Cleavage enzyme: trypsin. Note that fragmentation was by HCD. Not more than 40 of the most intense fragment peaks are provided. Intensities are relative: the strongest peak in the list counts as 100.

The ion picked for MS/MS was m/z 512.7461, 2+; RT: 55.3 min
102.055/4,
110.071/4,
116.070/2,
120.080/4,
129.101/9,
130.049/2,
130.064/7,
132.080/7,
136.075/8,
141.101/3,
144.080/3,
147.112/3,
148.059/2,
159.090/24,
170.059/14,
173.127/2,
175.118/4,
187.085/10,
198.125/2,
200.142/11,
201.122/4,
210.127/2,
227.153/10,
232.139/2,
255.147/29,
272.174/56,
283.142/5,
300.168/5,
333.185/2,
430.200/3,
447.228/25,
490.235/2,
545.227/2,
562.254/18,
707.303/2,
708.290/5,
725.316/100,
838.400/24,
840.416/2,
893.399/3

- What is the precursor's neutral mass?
  1023.478 Da, i.e. (m/z − 1.00728) × 2.

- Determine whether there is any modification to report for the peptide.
  No, there is none to report.

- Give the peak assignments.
  136.075 -> immonium Y, 159.090 -> immonium W, 175.118 -> y1, 232.139 -> y2, 272.174 -> a2, 300.168 -> b2, 333.185 -> y3, 430.200 -> y4-NH3, 447.228 -> y4, 545.227 -> y5-NH3, 562.254 -> y5, 707.303 -> y6-H2O, 708.290 -> y6-NH3, 725.316 -> y6, 838.400 -> y7

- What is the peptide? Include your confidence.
  WIYDNTGR - confident, 99%

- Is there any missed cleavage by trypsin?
  Count: 0.